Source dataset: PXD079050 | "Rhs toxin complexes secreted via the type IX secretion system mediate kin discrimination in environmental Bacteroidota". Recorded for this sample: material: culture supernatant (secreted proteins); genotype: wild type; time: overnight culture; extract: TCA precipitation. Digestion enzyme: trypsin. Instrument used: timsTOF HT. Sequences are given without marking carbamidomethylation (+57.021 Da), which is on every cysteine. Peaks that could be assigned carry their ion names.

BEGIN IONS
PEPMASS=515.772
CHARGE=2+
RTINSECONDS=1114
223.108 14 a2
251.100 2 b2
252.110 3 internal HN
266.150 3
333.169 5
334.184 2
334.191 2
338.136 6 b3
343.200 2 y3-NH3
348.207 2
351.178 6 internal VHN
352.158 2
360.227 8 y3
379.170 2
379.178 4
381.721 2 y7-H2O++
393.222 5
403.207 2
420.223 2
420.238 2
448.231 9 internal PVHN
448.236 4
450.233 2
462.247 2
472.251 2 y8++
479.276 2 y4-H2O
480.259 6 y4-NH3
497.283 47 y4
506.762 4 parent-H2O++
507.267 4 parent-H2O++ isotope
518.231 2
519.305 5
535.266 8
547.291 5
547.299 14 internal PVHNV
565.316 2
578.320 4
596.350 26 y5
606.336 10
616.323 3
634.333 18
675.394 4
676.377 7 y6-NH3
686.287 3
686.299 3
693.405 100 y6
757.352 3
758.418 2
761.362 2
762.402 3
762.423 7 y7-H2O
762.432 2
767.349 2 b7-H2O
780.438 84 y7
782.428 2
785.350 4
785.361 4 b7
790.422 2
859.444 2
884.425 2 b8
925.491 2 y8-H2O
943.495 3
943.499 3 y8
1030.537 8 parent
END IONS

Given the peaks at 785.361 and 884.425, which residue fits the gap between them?
The interval measures 99.064 and matches valine (V), residue mass 99.068.

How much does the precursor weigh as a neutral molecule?
Mass (neutral) 1029.529 Da, computed as (m/z − 1.00728) × 2.

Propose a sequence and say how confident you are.
SYSPVHNVK, almost certain, 99%

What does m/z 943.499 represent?
That's y8 at m/z 943.499, in other words the last 8 residues (YSPVHNVK), charge 1+.

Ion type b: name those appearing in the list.
b2, b3, b7 and b8.

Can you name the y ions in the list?
y3, y4, y5, y6, y7 and y8.

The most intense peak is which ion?
The ion y6 gives the peak at m/z 693.405; it corresponds to the last 6 residues (PVHNVK), charge 1+.